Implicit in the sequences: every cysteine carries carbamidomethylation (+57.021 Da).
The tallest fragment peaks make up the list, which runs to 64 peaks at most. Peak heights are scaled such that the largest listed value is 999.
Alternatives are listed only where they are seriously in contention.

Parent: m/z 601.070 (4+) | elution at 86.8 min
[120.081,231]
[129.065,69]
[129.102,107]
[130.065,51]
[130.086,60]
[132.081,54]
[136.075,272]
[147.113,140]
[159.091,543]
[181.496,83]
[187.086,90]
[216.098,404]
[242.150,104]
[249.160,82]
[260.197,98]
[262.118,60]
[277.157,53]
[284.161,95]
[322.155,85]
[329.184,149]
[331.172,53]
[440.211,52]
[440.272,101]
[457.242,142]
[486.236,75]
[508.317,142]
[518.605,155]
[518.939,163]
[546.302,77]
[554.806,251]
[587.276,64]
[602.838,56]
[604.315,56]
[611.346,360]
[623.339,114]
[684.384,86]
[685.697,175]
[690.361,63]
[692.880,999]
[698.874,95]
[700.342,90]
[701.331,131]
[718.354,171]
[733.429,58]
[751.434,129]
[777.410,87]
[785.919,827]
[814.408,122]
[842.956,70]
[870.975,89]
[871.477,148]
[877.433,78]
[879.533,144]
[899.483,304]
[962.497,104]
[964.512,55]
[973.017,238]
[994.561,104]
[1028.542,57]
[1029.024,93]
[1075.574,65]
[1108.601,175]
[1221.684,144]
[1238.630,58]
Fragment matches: y1 147.113; y2 260.197; y4 508.317; y5 623.339; y6 751.434; y7 879.533; y7 2+ 440.272; y8 994.561; y9 1108.601; y9 2+ 554.806; y10 1221.684; y10 2+ 611.346; y11 2+ 692.880; y12 2+ 785.919; y14 2+ 870.975; y15 2+ 899.483; y16 2+ 973.017; b2 216.098; b3 329.184; b4 457.242; b5 604.315; b7 718.354; y1-H2O 129.102; y1-NH3 130.086; y6-H2O 733.429; y10-NH3 2+ 602.838; y12-NH3 2+ 777.410; y16-NH3 2+ 964.512; y17-NH3 2+ 1028.542; b4-NH3 440.211; b5-NH3 587.276; b7-H2O 700.342; b7-NH3 701.331; b8-NH3 814.408; a7 690.361; internal IQ 242.150; internal YL-CO 249.160; internal FGG 262.118; internal YL 277.157; imm F 120.081; imm Y 136.075; imm W 159.091; y14 2+ isotope 871.477
Best hit: TNIQFGGLWYLNDKKDTFLK (0.99)
Modifications: none
Formula: C113H169N27O31
Calculated mass: 2400.2478 Da
Explained intensity: 81%
Bond coverage: 17 of 19
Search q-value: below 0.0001
Organism: Toxoplasma gondii
Precursor neutral mass: 2400.251 Da

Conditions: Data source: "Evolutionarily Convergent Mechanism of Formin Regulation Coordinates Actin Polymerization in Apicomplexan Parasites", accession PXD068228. Species: Toxoplasma gondii ME49. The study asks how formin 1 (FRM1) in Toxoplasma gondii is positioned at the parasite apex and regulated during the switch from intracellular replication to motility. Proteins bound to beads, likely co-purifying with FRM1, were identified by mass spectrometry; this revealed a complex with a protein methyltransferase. Conditions of this sample: strain: ME49; extract: in-gel tryptic digest. The digest was prepared with trypsin. Spectrometer: Orbitrap Eclipse.